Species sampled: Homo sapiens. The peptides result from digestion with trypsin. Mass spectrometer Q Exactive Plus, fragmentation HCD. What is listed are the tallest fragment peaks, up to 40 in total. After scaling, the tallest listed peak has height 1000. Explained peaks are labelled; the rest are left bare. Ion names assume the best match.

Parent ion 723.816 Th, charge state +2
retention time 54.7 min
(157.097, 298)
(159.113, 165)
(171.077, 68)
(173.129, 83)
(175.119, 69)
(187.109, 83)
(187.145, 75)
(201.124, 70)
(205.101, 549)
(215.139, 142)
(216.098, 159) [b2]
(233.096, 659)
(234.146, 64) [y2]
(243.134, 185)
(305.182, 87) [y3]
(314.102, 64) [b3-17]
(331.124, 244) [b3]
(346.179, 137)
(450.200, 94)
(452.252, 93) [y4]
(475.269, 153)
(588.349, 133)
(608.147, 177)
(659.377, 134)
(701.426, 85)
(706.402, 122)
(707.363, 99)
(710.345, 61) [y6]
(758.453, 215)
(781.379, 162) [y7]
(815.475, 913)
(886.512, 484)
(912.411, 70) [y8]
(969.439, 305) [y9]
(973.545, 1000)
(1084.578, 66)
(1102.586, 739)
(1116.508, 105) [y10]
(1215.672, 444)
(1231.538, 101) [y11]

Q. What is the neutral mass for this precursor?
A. A neutral mass of 1445.617 Da follows from (m/z − 1.00728) × 2.

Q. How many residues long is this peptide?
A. Length: 13 residues.

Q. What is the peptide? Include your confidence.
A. {"TNDFGMAEEFASK": 0.99}

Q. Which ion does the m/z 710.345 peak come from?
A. For m/z 710.345, the assignment is y6: the last 6 residues (EEFASK), charge 1+.

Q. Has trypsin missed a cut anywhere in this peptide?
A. None were missed.

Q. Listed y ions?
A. y2, y3, y4, y6, y7, y8, y9, y10 and y11.

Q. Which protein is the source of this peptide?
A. Protein TANC1 (TANC1, Q9C0D5), residues 1349 to 1361.